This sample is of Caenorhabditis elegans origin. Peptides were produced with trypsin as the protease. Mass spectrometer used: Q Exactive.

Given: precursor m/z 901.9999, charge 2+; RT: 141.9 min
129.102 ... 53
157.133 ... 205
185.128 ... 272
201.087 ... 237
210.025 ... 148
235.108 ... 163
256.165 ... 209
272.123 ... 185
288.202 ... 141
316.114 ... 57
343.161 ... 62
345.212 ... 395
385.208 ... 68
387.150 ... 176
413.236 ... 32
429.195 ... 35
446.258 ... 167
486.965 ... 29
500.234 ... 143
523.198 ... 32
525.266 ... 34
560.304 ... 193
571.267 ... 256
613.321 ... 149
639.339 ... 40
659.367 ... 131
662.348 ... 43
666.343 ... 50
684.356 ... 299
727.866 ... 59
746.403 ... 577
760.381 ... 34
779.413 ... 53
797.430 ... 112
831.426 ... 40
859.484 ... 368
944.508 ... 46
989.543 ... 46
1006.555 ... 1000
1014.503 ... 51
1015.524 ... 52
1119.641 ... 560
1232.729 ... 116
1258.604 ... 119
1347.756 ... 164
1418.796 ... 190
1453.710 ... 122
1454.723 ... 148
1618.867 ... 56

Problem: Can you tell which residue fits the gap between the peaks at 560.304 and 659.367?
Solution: It works out to 99.063, which fits valine (V) (residue mass 99.068).

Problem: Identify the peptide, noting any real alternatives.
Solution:
1) AIAEADLIFISVNTPTK, very strong

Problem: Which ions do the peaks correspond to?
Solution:
129.102: y1-18
157.133: a2
185.128: b2
201.087: internal-AE
256.165: b3
272.123: internal-AEA
316.114: internal-EAD
345.212: y3
385.208: b4
387.150: internal-AEAD
413.236: internal-ADLI
429.195: internal-EADL
446.258: y4
560.304: y5
571.267: b6
659.367: y6
666.343: b7-18
684.356: b7
746.403: y7
797.430: b8
859.484: y8
944.508: b9
1006.555: y9
1119.641: y10
1232.729: y11
1347.756: y12
1418.796: y13
1618.867: y15

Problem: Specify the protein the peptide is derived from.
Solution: UDP-glucose 6-dehydrogenase (sqv-4, Q19905), residues 83 to 99.

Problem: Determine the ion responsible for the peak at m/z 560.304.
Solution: Ion: y5. m/z: 560.304. Corresponds to the last 5 residues (NTPTK), charge 1+.

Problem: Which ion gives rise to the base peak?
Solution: The peak at m/z 1006.555 is assigned to y9, which represents the last 9 residues (FISVNTPTK), charge 1+.

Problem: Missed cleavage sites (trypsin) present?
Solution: No.